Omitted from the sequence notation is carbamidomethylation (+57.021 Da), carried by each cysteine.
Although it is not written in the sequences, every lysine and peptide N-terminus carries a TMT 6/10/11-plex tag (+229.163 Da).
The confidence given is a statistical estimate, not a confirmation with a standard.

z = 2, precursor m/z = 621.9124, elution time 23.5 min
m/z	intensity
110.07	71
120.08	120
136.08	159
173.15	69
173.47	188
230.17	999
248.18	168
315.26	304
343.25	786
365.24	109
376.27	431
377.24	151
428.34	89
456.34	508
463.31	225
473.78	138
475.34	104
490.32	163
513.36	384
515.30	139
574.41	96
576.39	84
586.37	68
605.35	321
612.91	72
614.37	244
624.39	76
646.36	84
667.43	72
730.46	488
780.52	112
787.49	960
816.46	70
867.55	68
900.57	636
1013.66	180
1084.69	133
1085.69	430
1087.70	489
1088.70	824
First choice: LLGPGLSK (very high, 99%)
Chemical formula: C52[13C]8H105N11[15N]2O14 | Calculated mass: 1241.8113 Da | Error: -0.8 ppm | Explained intensity: 57% | Protein's organism: Chaetomium thermophilum | Neutral mass: 1241.810 Da | Order taken from the database: P4-G5
Marked peaks: 230.17 [intact tag], 787.49 [y6], 343.25 [b1], 900.57 [y7], 456.34 [b2], 730.46 [y5], 376.27 [y1], 513.36 [b3], 315.26 [a1], 463.31 [y2], 780.52 [b6], 428.34 [a2], 576.39 [y3], 612.91 [parent-H2O^2+], 667.43 [b5], 867.55 [b7]

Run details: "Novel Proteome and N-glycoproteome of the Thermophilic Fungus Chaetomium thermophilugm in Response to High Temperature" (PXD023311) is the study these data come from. In terms of species, the sample is from Thermochaetoides thermophila. Recorded for this sample: strain: CGMCC 3.17990; material: mycelium; medium: CCM medium; time: 3 days growth; temperature: 30, 50 and 55 °C mixed in one TMT set; fraction: 11. Digestion: trypsin. Acquired on Q Exactive Plus with HCD.